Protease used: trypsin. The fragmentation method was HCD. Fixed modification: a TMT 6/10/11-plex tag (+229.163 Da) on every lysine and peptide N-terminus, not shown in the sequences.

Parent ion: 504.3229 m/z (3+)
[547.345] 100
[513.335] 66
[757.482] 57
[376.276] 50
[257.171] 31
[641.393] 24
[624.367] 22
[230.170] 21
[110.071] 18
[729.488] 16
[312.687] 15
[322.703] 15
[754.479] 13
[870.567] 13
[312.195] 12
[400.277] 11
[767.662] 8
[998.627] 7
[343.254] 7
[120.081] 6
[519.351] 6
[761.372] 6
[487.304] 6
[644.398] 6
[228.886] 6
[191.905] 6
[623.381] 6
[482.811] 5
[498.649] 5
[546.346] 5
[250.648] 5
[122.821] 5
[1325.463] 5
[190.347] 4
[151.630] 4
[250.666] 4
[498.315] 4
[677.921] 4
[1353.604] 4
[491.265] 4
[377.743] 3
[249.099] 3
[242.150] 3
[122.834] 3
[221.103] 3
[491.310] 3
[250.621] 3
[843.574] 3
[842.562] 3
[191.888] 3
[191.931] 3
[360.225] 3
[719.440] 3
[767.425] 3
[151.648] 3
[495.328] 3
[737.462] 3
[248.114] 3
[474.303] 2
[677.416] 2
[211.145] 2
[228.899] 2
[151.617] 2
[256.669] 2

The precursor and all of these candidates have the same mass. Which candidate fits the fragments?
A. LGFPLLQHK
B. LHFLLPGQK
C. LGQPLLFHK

Option A, LGFPLLQHK. Matching the b and y ions to the spectrum gives 14 for A, 2 for B and 6 for C.

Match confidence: 99%
Peak labels: y1 +K at 376.276, y2 +H at 513.335, y2++ at 257.171, y3 +Q at 641.393, y4 +L at 754.479, y4++ at 377.743, y6++ +PL at 482.811, b1 +L at 343.254, b2 +G at 400.277, b3 +F at 547.345, b4 +P at 644.398, b5 +L at 757.482, b6 +L at 870.567, b7 +Q at 998.627, y2-H2O at 495.328, y3-H2O at 623.381, y3-NH3 at 624.367, y3-NH3++ at 312.687, y6-NH3++ at 474.303, a3 at 519.351, a5 at 729.488, p-H2O+++ at 498.315, p-NH3+++ at 498.649, internal PL at 211.145, internal LQ at 242.150, Imm-H at 110.071, Imm-F at 120.081, whole tag at 230.170